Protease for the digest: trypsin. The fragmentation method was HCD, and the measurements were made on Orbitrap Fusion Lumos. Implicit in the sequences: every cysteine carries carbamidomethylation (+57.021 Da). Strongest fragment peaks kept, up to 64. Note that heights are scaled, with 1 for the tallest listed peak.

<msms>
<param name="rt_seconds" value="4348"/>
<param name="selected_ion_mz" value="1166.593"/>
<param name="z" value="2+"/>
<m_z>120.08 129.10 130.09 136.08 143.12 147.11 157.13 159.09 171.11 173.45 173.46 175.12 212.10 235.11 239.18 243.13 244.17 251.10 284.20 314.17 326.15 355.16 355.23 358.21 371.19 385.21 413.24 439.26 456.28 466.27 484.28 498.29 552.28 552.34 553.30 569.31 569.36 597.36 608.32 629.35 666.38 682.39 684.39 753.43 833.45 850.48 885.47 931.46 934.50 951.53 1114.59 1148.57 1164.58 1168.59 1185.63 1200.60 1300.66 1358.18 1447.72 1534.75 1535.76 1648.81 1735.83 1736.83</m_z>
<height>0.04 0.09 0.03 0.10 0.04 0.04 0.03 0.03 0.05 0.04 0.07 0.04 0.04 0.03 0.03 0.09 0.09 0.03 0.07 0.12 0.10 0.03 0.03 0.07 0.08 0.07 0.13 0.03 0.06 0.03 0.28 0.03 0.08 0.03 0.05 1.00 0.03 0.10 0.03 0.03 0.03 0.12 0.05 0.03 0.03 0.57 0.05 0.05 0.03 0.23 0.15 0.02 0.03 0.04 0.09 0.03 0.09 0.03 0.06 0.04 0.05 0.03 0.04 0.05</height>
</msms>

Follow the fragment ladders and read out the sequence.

Precursor m/z 1166.593 at 2+ works out to 2331.171 Da neutral mass.

y series, reading in from the C-terminus, initial value water plus a proton (19.018):
y1 147.11: +128.09 = K
y2 244.17: +97.06 = P
y3 358.21: +114.04 = N
y5 569.31: +211.10 = possibly N + P (order not shown)
y6 682.39: +113.08 = L/I
y7 753.43: +71.04 = A
y8 850.48: +97.05 = P
y9 951.53: +101.05 = T
y10 1114.59: +163.06 = Y
y11 1185.63: +71.04 = A
y12 1300.66: +115.03 = D
y13 1447.72: +147.06 = F
y14 1534.75: +87.03 = S
y15 1648.81: +114.06 = N
y16 1735.83: +87.02 = S
Last y ion to MH+: 596.35 = residues left unassigned

Stepping through the b ions from the N-terminus, beginning from a proton (1.007):
b2 171.11: +170.10 = possibly A + V, or G + L/I (order not shown)
b3 284.20: +113.09 = L/I
b4 413.24: +129.04 = E
b5 484.28: +71.04 = A
b6 597.36: +113.08 = L/I
b7 684.39: +87.03 = S
b9 885.47: +201.08 = possibly N + S (order not shown)

From these steps alone: (170.10 Da)LEALSNSFDAYTPAL(211.10 Da)NPK. Mass does not tell L from I, so L stands for either.

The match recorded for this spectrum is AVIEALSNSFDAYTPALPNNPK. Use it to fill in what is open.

170.10 = AV (calculated 170.106)
211.10 = PN (calculated 211.096)
The whole peptide comes to 2331.175 Da, against 2331.171 measured.

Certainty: 99%
Peak identities:
y1	147.11
y2	244.17
y3	358.21
y5	569.31
y6	682.39
y7	753.43
y8	850.48
y9	951.53
y10	1114.59
y11	1185.63
y12	1300.66
y13	1447.72
y14	1534.75
y15	1648.81
y16	1735.83
b2	171.11
b3	284.20
b4	413.24
b5	484.28
b6	597.36
b7	684.39
b9	885.47
y1-H2O	129.10
y1-NH3	130.09
y5-NH3	552.28
y8-NH3	833.45
y9-NH3	934.50
b5-H2O	466.27
b7-H2O	666.38
b12-H2O	1200.60
a2	143.12
a5	456.28
int. PN	212.10
int. SF	235.11
int. IE	243.13
int. IEA	314.17
int. PNN	326.15
F immonium	120.08
Y immonium	136.08
y14 M+1	1535.76
y16 M+1	1736.83